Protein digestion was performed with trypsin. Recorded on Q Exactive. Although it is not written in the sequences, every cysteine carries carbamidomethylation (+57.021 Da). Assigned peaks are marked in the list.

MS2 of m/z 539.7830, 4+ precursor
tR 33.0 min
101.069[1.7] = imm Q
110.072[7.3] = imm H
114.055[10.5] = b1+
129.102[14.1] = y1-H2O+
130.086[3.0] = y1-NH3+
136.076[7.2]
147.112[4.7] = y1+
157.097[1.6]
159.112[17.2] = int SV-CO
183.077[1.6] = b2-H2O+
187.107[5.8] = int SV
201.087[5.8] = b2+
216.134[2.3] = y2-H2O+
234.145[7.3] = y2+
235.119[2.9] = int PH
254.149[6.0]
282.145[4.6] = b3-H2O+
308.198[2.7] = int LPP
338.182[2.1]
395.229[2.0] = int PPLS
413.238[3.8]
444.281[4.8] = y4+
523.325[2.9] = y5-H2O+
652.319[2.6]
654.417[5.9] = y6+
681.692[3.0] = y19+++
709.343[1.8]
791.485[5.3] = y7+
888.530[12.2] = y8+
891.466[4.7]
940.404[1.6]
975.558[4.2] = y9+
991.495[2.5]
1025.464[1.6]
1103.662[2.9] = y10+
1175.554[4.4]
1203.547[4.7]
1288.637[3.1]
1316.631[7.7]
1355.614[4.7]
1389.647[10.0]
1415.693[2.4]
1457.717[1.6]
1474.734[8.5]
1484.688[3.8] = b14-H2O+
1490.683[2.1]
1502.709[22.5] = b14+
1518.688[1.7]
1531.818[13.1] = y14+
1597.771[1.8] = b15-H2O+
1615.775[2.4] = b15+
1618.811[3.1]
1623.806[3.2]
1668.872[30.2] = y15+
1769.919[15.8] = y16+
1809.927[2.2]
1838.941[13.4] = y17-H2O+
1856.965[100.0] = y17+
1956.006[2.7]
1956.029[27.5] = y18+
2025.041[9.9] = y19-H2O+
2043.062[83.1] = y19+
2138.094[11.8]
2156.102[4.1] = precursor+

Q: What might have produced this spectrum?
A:
  (+42.01)-ASVSTHGNQEKSPHLPPLSK	almost certain, 99%

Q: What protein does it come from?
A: OCIA domain-containing protein 2 (Ociad2, Q9D8W7), residues 2 to 21.

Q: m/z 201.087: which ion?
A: m/z 201.087: b2+, the first 2 residues (AS), charge 1+.

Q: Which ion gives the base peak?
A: The annotation at m/z 1856.965 is y17+, which stands for the last 17 residues (STHGNQEKSPHLPPLSK), charge 1+.